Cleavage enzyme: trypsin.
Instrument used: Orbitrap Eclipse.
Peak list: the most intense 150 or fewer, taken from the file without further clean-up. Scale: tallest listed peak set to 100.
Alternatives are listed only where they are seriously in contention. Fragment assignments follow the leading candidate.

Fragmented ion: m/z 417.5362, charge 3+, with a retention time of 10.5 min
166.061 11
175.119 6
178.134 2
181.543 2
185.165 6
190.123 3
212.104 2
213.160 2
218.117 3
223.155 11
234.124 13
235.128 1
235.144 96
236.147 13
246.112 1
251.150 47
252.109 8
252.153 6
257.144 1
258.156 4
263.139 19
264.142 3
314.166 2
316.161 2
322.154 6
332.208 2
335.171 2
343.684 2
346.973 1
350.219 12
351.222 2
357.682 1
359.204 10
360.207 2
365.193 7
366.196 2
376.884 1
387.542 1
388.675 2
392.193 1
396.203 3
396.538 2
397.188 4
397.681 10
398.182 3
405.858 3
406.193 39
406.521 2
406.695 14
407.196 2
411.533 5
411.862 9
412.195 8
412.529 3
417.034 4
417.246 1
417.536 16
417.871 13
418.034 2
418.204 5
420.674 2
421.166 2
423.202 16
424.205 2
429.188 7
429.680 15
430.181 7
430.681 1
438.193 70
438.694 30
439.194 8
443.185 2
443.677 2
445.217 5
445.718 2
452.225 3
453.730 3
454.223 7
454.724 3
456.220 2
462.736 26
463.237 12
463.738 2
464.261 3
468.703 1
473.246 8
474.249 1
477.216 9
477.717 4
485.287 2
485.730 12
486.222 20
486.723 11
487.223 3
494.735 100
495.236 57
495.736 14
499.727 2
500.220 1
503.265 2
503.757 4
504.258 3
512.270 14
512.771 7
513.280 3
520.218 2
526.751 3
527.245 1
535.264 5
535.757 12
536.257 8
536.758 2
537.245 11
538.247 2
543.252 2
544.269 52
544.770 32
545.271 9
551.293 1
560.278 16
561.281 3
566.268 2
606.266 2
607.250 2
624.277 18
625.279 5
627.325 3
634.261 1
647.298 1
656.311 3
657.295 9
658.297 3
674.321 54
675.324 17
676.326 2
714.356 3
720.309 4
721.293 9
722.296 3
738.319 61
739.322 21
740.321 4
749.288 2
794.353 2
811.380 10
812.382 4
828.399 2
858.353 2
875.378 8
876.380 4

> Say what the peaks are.
y1 +R at 175.119; y2 +M(+15.99) at 322.154; y3 +T at 423.202; y3++ at 212.104; y4 +N at 537.245; y5 +S at 624.277; y6 +N at 738.319; y7 +H at 875.378; y7++ at 438.193; y8++ +L at 494.735; y9++ +V at 544.269; b2 +YV at 263.139; b4 +LH at 513.280; b4++ at 257.144; b5 +N at 627.325; b5++ at 314.166; b6 +S at 714.356; b6++ at 357.682; b7 +N at 828.399; y2-CH4SO at 258.156; y3-CH4SO at 359.204; y4-CH4SO at 473.246; y4-NH3 at 520.218; y5-CH4SO at 560.278; y5-H2O at 606.266; y5-NH3 at 607.250; y6-CH4SO at 674.321; y6-H2O at 720.309; y6-NH3 at 721.293; y7-NH3 at 858.353; y7-H2O++ at 429.188; y7-NH3++ at 429.680; y8-CH4SO++ at 462.736; y8-H2O++ at 485.730; y8-NH3++ at 486.222; y9-CH4SO++ at 512.270; y9-H2O++ at 535.264; y9-NH3++ at 535.757; b7-NH3 at 811.380; b7-NH3++ at 406.193; b8-H2O++ at 456.220; a2 at 235.144; a4 at 485.287; precursor-CH4SO+++ at 396.203; precursor-H2O+++ at 411.533; precursor-NH3+++ at 411.862; precursor+++ at 417.536; VL-CO internal at 185.165; VL internal at 213.160; LH-CO internal at 223.155; LH internal at 251.150; HN internal at 252.109; VLH internal at 350.219; LHN internal at 365.193; LHNS internal at 452.225; VLHN internal at 464.261; a2 isotope at 236.147; LH internal isotope at 252.153; b2 isotope at 264.142; VLH internal isotope at 351.222; y3-CH4SO isotope at 360.207; LHN internal isotope at 366.196; precursor-CH4SO+++ isotope at 396.538; b7-NH3++ isotope at 406.695; b7-NH3++ 2nd isotope at 407.196; precursor-NH3+++ isotope at 412.195; precursor-NH3+++ 2nd isotope at 412.529; precursor+++ isotope at 417.871; precursor+++ 2nd isotope at 418.204; y3 isotope at 424.205; y7-NH3++ isotope at 430.181; y7-NH3++ 2nd isotope at 430.681; y7++ isotope at 438.694; y7++ 2nd isotope at 439.194; y8-CH4SO++ isotope at 463.237; y8-CH4SO++ 2nd isotope at 463.738; y4-CH4SO isotope at 474.249; y8-NH3++ isotope at 486.723; y8-NH3++ 2nd isotope at 487.223; y8++ isotope at 495.236; y8++ 2nd isotope at 495.736; y9-CH4SO++ isotope at 512.771; y9-NH3++ isotope at 536.257; y9-NH3++ 2nd isotope at 536.758; y4 isotope at 538.247; y9++ isotope at 544.770; y9++ 2nd isotope at 545.271; y5-CH4SO isotope at 561.281; y5 isotope at 625.279; y6-CH4SO isotope at 675.324; y6-CH4SO 2nd isotope at 676.326; y6-NH3 isotope at 722.296; y6 isotope at 739.322; y6 2nd isotope at 740.321; b7-NH3 isotope at 812.382; y7 isotope at 876.380

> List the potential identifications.
  YVLHNSNTM(+15.99)R, 99%